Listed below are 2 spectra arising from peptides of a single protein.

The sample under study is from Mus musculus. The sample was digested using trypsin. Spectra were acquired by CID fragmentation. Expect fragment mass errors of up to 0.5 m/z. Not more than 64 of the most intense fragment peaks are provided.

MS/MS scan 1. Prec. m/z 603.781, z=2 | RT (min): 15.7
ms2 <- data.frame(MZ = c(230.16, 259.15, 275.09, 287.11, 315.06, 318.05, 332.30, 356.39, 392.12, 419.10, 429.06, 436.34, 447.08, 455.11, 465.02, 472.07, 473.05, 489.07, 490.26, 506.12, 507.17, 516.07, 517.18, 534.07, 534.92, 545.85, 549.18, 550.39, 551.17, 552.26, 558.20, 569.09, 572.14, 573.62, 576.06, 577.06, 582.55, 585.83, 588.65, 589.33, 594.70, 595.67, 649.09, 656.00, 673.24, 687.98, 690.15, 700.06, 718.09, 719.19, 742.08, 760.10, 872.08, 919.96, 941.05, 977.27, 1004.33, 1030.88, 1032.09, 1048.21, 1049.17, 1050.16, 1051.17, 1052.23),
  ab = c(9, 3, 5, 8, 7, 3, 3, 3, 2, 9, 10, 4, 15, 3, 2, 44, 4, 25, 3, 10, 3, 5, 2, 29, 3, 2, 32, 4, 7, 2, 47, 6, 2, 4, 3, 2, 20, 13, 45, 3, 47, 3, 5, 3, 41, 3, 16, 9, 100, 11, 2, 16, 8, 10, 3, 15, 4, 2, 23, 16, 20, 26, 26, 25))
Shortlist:
- (+229.16)-GC(+57.02)SPSPGC(+57.02)R | 99%
What each peak is: y3 = 392.12, y4 = 489.07, y5 = 576.06, y6 = 673.24, y7 = 760.10, y8 = 919.96, b1 = 287.11, b2 = 447.08, b3 = 534.07, b5 = 718.09, b7 = 872.08, b8 = 1032.09, y6-NH3 = 656.00, y7-H2O = 742.08, b2-H2O = 429.06, b3-H2O = 516.07, b5-H2O = 700.06, a1 = 259.15, a2 = 419.10, a3 = 506.12, a5 = 690.15, p-H2O²⁺ = 594.70, y4 M+1 = 490.26, b3-H2O M+1 = 517.18, b3 M+1 = 534.92, b5 M+1 = 719.19

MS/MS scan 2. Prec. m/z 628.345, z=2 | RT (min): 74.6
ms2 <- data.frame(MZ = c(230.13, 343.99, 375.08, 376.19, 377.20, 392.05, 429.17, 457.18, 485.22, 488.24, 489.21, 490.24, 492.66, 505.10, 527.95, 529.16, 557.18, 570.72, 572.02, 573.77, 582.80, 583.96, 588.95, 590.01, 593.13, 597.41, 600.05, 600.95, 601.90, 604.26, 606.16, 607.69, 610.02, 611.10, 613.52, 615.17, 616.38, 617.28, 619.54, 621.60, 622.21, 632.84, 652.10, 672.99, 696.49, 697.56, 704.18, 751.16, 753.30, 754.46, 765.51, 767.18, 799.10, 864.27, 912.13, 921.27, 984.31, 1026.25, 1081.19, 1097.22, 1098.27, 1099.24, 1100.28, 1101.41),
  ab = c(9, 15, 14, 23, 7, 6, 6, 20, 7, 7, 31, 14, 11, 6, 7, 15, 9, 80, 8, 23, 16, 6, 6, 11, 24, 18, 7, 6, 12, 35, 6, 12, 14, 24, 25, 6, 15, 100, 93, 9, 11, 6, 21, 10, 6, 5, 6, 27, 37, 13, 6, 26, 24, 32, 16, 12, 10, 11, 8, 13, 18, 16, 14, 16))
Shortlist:
- (+229.16)-NLFFLGC(+57.02)R | 99%
What each peak is: y3 = 392.05, y4 = 505.10, y5 = 652.10, y6 = 799.10, y7 = 912.13, b1 = 343.99, b2 = 457.18, b3 = 604.26, b4 = 751.16, b5 = 864.27, b6 = 921.27, b7 = 1081.19, a2 = 429.17, p-H2O²⁺ = 619.54

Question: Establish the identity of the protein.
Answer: Transmembrane protein 121B (Tmem121b, Q99MX7).

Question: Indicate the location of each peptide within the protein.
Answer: GCSPSPGCR (185-193), NLFFLGCR (498-505).

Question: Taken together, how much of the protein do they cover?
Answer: Coverage: 17 of 572 residues, 3%.